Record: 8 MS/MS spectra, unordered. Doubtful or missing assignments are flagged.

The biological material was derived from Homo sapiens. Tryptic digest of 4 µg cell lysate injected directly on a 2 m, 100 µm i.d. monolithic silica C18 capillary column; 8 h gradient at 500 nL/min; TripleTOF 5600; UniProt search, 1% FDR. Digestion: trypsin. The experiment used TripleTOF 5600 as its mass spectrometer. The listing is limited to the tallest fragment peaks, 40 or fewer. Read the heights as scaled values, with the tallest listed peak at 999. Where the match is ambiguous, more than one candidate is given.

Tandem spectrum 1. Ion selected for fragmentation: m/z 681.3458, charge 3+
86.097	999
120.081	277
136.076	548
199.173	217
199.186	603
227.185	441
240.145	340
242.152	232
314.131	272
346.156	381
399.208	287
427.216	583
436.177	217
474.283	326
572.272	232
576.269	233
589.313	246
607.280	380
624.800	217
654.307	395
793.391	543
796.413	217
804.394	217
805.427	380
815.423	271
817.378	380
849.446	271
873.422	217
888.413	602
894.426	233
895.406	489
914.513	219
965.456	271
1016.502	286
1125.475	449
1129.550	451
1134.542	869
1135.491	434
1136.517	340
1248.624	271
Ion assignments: no assignments
Match: no peptide assigned
Observed mass: 2041.016 Da

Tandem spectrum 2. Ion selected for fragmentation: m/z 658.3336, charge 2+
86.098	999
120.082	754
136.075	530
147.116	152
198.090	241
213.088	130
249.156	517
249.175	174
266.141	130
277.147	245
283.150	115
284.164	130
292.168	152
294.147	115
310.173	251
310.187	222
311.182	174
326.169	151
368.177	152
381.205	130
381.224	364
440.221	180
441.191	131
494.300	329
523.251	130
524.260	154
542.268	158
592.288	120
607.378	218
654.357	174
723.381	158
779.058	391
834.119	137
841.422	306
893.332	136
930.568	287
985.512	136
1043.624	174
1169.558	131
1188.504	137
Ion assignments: no assignments
Match: unassigned
Observed mass: 1314.653 Da

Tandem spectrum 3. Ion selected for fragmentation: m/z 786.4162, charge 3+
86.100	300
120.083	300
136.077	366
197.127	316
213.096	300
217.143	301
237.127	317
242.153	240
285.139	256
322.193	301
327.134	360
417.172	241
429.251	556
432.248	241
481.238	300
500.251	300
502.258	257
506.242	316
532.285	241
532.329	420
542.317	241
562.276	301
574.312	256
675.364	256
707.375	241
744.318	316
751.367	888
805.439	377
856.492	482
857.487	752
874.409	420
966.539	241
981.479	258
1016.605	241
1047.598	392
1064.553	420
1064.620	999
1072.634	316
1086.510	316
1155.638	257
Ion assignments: no assignments
Match: unknown
Observed mass: 2356.227 Da

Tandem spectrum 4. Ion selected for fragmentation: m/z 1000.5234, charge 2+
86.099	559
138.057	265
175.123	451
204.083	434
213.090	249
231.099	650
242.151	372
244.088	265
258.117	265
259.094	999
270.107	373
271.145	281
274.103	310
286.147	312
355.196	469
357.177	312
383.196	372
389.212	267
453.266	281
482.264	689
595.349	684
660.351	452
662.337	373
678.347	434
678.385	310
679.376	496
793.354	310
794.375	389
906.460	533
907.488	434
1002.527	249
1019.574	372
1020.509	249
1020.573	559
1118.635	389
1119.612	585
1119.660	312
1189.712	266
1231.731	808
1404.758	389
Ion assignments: 678.347 is y5, 906.460 is y7, 1118.635 is y9, 259.094 is b2, 660.351 is y5-H2O, 1002.527 is y8-NH3, 231.099 is a2, 270.107 is int. PGD, 357.177 is int. IDQ, 482.264 is int. PGDIV, 595.349 is int. PGDIVI, 86.099 is L/I immonium
Match: EEIQPGDIVIIDQFIDR
Probability: 0.45
Could also be: something else, 0.55
Observed mass: 1999.032 Da

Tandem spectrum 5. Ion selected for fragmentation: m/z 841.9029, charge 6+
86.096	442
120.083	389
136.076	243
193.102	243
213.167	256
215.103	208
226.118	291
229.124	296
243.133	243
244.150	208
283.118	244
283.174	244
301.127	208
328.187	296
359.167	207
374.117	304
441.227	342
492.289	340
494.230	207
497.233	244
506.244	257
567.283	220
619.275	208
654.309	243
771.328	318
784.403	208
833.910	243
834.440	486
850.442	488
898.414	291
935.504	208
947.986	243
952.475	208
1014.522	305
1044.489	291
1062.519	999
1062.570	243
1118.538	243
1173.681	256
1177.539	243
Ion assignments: no assignments
Match: no peptide assigned
Observed mass: 5045.374 Da

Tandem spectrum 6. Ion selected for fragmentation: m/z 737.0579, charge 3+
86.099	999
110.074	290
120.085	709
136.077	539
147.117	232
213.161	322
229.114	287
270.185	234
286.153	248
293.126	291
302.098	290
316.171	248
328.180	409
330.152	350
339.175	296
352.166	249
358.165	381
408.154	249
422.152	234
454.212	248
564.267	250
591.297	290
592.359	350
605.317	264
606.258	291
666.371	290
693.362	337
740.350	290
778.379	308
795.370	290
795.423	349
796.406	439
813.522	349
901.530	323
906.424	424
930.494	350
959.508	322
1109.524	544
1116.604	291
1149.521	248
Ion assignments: no assignments
Match: no confident match
Observed mass: 2208.152 Da

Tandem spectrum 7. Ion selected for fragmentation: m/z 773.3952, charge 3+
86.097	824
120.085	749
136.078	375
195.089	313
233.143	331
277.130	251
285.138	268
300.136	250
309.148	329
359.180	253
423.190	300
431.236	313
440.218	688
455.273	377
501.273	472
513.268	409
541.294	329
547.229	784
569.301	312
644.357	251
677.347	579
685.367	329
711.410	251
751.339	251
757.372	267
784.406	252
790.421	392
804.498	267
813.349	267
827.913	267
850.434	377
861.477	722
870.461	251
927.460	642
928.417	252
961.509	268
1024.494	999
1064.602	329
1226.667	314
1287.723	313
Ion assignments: no assignments
Match: unknown
Observed mass: 2317.164 Da

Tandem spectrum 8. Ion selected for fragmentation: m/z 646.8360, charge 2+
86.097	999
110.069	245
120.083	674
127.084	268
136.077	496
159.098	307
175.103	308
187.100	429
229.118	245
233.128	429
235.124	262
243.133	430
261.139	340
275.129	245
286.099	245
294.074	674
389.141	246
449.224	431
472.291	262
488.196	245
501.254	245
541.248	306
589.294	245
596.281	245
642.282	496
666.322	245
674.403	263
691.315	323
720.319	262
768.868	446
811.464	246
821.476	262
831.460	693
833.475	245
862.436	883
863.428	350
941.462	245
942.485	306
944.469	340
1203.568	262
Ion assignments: no assignments
Match: unidentified
Observed mass: 1291.657 Da